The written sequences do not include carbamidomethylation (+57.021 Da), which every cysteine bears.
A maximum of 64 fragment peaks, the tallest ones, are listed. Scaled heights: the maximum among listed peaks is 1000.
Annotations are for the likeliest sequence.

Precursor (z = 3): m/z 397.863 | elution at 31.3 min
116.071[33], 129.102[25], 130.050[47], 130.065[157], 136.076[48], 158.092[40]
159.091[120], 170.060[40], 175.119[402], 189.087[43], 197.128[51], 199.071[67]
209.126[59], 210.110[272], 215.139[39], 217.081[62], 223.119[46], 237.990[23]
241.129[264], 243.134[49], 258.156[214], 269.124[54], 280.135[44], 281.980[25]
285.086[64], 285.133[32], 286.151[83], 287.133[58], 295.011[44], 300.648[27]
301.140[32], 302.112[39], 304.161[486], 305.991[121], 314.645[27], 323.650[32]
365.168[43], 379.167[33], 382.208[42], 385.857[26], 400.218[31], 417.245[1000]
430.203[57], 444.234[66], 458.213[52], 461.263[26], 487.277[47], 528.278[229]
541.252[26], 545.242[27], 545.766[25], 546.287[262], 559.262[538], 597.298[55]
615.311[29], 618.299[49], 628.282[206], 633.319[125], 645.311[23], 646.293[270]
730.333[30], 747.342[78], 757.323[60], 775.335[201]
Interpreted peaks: 175.119 y1 +R, 304.161 y2 +Q(deam), 417.245 y3 +L, 209.126 y3^2, 546.287 y4 +E, 633.319 y5 +S, 545.766 y8^2 +RWD, 258.156 b2 +TR, 444.234 b3 +W, 559.262 b4 +D, 280.135 b4^2, 646.293 b5 +S, 323.650 b5^2, 775.335 b6 +E, 158.092 y1-17, 286.151 y2-18, 287.133 y2-17, 400.218 y3-17, 528.278 y4-18, 615.311 y5-18, 730.333 y6-18, 241.129 b2-17, 541.252 b4-18, 628.282 b5-18, 314.645 b5-18^2, 757.323 b6-18, 379.167 b6-18^2, 618.299 a5, 747.342 a6, 189.087 int SE-28, 199.071 int SE-18, 215.139 int EL-28, 217.081 int SE, 243.134 int EL, 302.112 int WD, 458.213 int RWD, 545.242 int RWDS, 159.091 immonium W
Ranking:
* TRWDSELQ(deam)R (confidence 0.99)
Elemental formula: C50H78N16O18; Cleavages seen: 8 of 8; Protein match: GPI-anchor transamidase component PIGT (PIGT, Q969N2); Organism: Homo sapiens; Neutral mass: 1190.567 Da; Stretches of unproven order: none

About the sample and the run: Sample organism: Homo sapiens. Proteins were digested with trypsin. Spectra were acquired by HCD fragmentation.